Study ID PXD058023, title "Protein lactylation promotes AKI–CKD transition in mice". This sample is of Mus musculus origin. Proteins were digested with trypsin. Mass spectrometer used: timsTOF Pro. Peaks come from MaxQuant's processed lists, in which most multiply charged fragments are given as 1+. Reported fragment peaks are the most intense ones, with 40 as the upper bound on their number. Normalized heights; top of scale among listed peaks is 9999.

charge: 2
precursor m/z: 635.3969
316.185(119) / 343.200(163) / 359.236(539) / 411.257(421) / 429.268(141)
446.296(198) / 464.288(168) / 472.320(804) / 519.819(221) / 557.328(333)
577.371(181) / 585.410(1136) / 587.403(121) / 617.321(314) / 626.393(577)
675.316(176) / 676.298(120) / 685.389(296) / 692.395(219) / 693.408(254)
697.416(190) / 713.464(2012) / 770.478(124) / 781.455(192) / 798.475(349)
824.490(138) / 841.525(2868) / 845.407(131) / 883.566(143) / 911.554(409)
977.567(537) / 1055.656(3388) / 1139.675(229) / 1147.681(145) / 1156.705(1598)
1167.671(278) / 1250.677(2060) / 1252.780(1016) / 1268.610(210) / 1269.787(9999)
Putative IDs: {"LTK[hydroxyisobutyryl]QQLILAR": 0.90}
Elemental formula: C57H104N16O16; Mass error: -1.9 ppm; Cleavages seen: 7 of 9; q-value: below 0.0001; Source protein: 26S proteasome non-ATPase regulatory subunit 8 (Psmd8, Q9CX56); Observed mass: 1268.779 Da; Residues whose order the peaks leave open: L8-R10
Peaks accounted for: precursor at 1269.79, y8 at 1055.66, y7 at 841.53, y6 at 713.46, y9 at 1156.71, y5 at 585.41, y4 at 472.32, precursor-H2O^2 at 626.39, y3 at 359.24, b3-H2O at 411.26, b7 at 911.55, b6 at 798.48, b4 at 557.33, b5 at 685.39, y9-NH3 at 1139.68, y8-NH3^2 at 519.82, b6-NH3 at 781.46, b5^2 at 343.20, a7 at 883.57, b3 at 429.27, y7-NH3 at 824.49, a6 at 770.48, internal-TK[hydroxyisobutyryl] at 316.19